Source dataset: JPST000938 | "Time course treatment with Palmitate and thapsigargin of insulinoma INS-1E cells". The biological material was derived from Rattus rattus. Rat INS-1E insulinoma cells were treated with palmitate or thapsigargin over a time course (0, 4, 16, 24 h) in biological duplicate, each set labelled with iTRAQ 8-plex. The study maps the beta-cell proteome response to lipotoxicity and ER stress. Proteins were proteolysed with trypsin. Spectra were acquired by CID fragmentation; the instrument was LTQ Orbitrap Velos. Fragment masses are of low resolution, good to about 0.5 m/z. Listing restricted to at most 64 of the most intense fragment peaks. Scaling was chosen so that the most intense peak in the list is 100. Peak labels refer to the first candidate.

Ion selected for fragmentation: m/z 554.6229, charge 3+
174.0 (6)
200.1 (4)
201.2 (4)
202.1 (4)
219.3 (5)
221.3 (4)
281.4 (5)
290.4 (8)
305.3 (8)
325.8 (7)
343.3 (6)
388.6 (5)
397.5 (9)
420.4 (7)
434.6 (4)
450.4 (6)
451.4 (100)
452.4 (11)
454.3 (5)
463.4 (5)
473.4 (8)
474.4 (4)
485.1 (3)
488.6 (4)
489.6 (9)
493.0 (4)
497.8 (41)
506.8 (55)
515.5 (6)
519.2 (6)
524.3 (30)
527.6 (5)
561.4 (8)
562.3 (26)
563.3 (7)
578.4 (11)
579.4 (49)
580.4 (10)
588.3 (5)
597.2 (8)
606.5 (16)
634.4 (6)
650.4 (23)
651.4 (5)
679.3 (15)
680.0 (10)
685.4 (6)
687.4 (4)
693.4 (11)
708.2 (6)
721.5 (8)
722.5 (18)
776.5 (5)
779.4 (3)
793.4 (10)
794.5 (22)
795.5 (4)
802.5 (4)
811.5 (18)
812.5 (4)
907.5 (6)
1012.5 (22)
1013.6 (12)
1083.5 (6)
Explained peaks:
y3(2+) 325.8
y1 451.4
y1+i 452.4
b2 463.4
b6-18(2+) 497.8
b6(2+) 506.8
y2-17 562.3
y2-17+i 563.3
b3 578.4
y2 579.4
y2+i 580.4
b8(2+) 606.5
y3 650.4
y3+i 651.4
b4 693.4
b5 794.5
b5+i 795.5
b6 1012.5
b6+i 1013.6
b7 1083.5
Assignment: (+304.21)-GTDDTW(+31.99)AQK(+304.21) (fairly high, 90%)
Modifications: an iTRAQ 8-plex tag on the N-terminus, dioxidation on W6 and an iTRAQ 8-plex tag on K9
Formula: C57[13C]14H112N18[15N]2O25
Precursor error: -3.0 ppm
Cleavages seen: 7 of 8
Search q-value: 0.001
Source protein: Unconventional myosin-Va (Myo5a, Q9QYF3)
Location: 518-526
Neutral mass: 1660.847 Da